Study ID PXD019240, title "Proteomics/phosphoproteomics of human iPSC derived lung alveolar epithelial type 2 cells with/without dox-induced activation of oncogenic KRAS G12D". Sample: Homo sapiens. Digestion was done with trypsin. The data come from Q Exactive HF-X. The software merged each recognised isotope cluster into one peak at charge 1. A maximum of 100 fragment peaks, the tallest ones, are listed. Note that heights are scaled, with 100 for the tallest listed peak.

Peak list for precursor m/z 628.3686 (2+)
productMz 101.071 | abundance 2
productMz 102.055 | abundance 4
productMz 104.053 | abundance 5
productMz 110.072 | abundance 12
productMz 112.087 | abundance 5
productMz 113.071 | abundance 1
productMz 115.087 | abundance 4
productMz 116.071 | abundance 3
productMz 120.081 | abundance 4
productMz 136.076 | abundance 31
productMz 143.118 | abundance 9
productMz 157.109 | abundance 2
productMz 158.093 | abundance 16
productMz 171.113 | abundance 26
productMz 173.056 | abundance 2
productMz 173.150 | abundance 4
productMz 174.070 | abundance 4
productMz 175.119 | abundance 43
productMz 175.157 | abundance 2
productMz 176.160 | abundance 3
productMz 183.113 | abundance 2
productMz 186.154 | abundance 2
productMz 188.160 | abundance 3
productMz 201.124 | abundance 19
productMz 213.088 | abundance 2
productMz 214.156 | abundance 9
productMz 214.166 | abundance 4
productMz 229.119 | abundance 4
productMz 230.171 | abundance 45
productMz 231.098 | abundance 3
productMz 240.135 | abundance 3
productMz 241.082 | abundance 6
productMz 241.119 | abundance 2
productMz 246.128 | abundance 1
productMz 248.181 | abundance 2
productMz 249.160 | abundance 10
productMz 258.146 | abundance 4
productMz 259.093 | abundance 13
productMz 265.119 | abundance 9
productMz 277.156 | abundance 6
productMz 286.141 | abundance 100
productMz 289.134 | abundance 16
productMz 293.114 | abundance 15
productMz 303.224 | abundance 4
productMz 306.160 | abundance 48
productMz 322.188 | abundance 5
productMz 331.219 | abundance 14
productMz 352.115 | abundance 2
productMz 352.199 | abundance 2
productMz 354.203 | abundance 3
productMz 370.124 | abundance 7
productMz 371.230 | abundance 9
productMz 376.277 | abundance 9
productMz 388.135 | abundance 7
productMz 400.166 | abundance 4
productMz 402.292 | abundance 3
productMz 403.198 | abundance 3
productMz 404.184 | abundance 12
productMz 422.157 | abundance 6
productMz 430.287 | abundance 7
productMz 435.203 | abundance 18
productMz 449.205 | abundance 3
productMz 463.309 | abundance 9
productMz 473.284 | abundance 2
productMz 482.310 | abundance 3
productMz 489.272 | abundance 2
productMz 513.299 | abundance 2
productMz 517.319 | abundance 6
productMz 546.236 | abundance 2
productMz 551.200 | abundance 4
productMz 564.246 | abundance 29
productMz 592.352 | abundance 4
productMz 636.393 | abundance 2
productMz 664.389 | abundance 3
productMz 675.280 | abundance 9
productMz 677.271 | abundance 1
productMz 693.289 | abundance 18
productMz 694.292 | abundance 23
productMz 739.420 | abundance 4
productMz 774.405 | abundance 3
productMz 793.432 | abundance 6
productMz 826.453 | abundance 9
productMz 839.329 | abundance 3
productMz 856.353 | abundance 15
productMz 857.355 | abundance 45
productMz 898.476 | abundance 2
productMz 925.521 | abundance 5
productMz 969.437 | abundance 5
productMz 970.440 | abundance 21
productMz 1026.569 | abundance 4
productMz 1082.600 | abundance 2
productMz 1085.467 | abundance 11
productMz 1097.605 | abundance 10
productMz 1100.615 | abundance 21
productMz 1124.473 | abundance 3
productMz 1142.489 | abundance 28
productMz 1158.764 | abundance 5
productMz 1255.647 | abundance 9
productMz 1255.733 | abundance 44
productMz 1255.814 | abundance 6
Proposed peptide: [TMT6plex]-TVSFESK[TMT6plex]
Posterior probability: 90%
Runners-up: none close
Modified residues: a TMT 6/10/11-plex tag on the N-terminus and a TMT 6/10/11-plex tag on K7; Error: +0.1 ppm; Backbone bonds with an ion: 6 of 6; Residues whose order the peaks leave open: none
Assigned peaks: {"whole tag": 230.171, "precursor": 1255.733, "b1": 331.219, "y2": 463.309, "y1": 376.277, "y5": 826.453, "b2": 430.287, "b5": 793.432, "b3": 517.319, "y6": 925.521, "imm. F": 120.081, "a1": 303.224, "y4": 739.420, "imm. E": 102.055, "y3": 592.352, "a2": 402.292, "b4": 664.389, "a4": 636.393}